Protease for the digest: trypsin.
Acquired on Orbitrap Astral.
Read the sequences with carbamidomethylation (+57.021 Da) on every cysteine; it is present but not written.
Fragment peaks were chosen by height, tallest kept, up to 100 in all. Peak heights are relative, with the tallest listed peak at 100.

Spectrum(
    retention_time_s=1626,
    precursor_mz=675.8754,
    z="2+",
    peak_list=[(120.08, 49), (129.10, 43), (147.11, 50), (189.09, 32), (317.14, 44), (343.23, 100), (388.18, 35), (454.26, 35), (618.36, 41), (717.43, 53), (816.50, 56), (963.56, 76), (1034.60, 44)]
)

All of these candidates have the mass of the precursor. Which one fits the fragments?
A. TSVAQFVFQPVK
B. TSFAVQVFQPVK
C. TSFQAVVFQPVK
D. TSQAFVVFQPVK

D

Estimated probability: 0.99
Fragment annotation:
343.23 → y3
963.56 → y8
816.50 → y7
717.43 → y6
147.11 → y1
120.08 → imm F
1034.60 → y9
317.14 → b3
129.10 → y1-18
618.36 → y5
388.18 → b4
454.26 → y4-17
189.09 → b2